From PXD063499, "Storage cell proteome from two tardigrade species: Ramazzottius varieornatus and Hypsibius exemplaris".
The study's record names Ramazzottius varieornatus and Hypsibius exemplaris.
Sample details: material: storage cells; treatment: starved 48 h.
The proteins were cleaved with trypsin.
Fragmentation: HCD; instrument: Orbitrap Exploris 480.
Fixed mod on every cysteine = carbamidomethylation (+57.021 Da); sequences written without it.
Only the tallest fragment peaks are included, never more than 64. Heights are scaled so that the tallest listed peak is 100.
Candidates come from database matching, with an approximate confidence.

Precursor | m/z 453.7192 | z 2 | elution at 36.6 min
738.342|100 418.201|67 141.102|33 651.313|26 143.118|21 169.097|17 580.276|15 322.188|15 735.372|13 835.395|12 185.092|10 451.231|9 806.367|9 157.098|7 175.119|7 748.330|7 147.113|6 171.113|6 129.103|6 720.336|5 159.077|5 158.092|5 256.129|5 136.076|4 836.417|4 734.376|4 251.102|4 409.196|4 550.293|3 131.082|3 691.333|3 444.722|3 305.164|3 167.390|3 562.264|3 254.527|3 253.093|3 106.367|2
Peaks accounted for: y1 +R = 175.12, y2 +F = 322.19, y3 +E = 451.23, y4 +E = 580.28, y5 +A = 651.31, y6 +S = 738.34, y7 +P = 835.40, y7^2 = 418.20, b2 +AP = 169.10, b3 +S = 256.13, y1-NH3 = 158.09, y2-NH3 = 305.16, y4-H2O = 562.26, y6-H2O = 720.34, y7-H2O^2 = 409.20, a2 = 141.10, int SA-CO = 131.08, int PS-CO = 157.10, int SA = 159.08, int PS = 185.09
Peptide matches: {"APSAEEFR": "99%"}
Modifications: none; Monoisotopic mass: 905.4243 Da; Precursor mass error: -0.5 ppm; Share of listed intensity explained: 77%; Bonds covered: 7 of 7; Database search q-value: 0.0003; Protein: Chitin-binding type-2 domain-containing protein (RvY_08984, A0A1D1V9Z6); Neutral mass: 905.424 Da